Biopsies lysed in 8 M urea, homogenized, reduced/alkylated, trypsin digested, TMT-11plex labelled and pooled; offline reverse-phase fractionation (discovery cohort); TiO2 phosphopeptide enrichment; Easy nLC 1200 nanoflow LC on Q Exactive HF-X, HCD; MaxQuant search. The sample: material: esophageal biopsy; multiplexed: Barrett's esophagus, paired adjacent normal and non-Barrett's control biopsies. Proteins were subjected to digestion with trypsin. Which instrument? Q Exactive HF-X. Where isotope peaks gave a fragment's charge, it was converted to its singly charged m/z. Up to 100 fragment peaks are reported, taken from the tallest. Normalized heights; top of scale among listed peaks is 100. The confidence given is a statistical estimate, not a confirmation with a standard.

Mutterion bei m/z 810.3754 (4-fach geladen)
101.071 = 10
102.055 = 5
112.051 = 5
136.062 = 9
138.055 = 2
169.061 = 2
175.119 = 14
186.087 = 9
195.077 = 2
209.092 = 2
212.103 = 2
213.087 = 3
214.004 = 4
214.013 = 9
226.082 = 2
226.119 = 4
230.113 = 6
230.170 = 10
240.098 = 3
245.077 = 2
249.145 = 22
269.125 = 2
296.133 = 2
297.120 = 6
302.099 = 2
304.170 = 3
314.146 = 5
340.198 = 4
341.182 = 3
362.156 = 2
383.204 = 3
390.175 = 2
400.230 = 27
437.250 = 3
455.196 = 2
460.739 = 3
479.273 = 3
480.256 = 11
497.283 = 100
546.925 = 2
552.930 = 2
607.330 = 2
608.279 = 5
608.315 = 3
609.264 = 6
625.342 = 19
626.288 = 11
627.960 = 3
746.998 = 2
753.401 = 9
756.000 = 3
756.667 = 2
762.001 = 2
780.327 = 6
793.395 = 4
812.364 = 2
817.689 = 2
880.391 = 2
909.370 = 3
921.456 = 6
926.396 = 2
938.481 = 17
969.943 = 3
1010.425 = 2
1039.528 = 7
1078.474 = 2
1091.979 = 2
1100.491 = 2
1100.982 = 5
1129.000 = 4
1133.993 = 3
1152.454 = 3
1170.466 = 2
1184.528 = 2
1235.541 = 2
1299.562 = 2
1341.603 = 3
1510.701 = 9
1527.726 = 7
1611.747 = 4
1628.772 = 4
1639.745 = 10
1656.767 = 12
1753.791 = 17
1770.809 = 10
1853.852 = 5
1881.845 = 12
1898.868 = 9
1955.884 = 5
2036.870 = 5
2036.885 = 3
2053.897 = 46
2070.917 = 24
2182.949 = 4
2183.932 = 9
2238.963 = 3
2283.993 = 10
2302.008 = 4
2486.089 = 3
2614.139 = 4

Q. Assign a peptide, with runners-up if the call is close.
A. {"QPREDGNEEDK[TMT6plex]ENQGDETQGQQPPQR": "99%"}

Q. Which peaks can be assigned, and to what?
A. 101.071 a1; 102.055 immonium E; 175.119 y1; 186.087 QG internal; 209.092 b2-NH3; 212.103 TQ-H2O internal; 226.119 b2; 230.113 TQ internal; 230.170 whole tag; 245.077 ED internal; 249.145 y4++; 302.099 EDG internal; 314.146 QGQ internal; 383.204 y3-NH3; 390.175 b7-H2O++; 400.230 y3; 479.273 y4-H2O; 480.256 y4-NH3; 497.283 y4; 552.930 b12+++; 608.279 b5-H2O; 608.315 y5-NH3; 609.264 b5-NH3; 625.342 y5; 626.288 b5; 753.401 y6; 780.327 b7-NH3; 793.395 y7-NH3; 909.370 b8-NH3; 921.456 y8-NH3; 926.396 b8; 938.481 y8; 969.943 b15-NH3++; 1039.528 y9; 1091.979 b17-NH3++; 1100.491 b17++; 1152.454 b10-H2O; 1170.466 b10; 1510.701 b11-NH3; 1527.726 b11; 1628.772 a12; 1639.745 b12-NH3; 1656.767 b12; 1753.791 b13-NH3; 1770.809 b13; 1881.845 b14-NH3; 1898.868 b14; 1955.884 b15; 2053.897 b16-NH3; 2070.917 b16; 2182.949 b17-NH3; 2283.993 b18-NH3; 2486.089 b20; 2614.139 b21

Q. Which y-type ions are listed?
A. y1, y3, y4, y5, y6, y8 and y9.